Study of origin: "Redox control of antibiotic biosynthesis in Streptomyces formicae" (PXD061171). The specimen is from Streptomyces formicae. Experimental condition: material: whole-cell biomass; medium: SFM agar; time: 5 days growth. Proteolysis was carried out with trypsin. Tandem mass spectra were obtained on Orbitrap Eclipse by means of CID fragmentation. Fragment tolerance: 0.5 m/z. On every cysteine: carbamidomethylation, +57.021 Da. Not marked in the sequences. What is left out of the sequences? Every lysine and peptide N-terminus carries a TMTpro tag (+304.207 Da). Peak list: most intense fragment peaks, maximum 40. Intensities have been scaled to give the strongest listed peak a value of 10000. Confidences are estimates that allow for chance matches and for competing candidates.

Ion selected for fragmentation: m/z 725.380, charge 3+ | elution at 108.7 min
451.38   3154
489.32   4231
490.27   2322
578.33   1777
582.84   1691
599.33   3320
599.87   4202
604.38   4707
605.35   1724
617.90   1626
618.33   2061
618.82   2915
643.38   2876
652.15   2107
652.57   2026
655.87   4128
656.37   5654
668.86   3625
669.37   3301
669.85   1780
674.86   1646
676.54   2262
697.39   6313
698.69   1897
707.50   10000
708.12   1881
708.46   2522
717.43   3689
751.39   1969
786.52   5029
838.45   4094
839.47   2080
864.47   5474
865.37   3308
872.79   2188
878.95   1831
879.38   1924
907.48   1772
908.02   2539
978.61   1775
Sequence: LEGFSPDFLFIDGAWR (0.90)
Cleavages seen: 8 of 15
Organism: Streptomyces formicae
Precursor neutral mass: 2173.118 Da
Order not shown by the fragments: E2-F4, P6-F8, I11-D12, G13-A14, W15-R16
Peak annotations: 489.32 y(4), 599.33 b(8)++, 604.38 b(3) or y(5), 655.87 b(9)++, 668.86 y(11)++, 717.43 y(6), 751.39 b(4), 838.45 b(5), 839.47 b(5) 13C, 864.47 y(7), 865.37 y(7) 13C, 878.95 y(15)++, 907.48 b(14)++